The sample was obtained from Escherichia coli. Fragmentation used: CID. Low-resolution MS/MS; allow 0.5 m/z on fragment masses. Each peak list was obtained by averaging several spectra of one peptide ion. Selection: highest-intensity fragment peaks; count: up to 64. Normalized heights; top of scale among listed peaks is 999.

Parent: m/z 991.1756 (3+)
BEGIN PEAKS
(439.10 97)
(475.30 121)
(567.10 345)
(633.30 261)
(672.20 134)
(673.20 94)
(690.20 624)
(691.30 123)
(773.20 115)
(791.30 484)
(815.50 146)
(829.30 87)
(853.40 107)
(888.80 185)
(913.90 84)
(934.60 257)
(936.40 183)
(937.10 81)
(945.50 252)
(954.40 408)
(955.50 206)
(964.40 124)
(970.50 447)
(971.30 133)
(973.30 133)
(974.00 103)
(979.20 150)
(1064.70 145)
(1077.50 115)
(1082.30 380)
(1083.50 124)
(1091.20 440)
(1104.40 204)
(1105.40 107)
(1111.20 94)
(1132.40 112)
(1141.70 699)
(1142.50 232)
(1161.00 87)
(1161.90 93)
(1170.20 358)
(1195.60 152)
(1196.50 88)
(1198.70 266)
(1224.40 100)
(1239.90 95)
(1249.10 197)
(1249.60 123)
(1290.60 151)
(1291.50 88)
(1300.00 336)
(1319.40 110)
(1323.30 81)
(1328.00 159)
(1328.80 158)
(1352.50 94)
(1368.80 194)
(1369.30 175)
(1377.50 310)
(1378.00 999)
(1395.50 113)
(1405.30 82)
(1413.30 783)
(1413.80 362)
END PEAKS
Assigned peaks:
439.10: b3
475.30: y5
633.30: y7
672.20: y8-H2O or y13++
690.20: y8
691.30: y8 iso1
773.20: y9-H2O
791.30: y9
815.50: b14++
888.80: b15++
934.60: y18++
945.50: b16++
954.40: y10
955.50: y10 iso1
1082.30: y11
1083.50: y11 iso1
1091.20: b18++
1104.40: b9
1105.40: b9 iso1
1141.70: b19++
1161.00: b20-H2O++
1170.20: b20++
1195.60: y12
1196.50: y12 iso1
1198.70: b21++
1249.10: b22++
1290.60: b23-H2O++
1300.00: b23++
1328.00: b24++
1378.00: b25++
1413.30: b26++
Likeliest peptide: M(+15.99)QYVKPELVPEDLAFLQYTGGTTGVAK [very strong]
Modified residues: oxidation on M1
Chemical formula: C135H211N31O42S
Calculated mass: 2970.5049 Da
Organism: Escherichia coli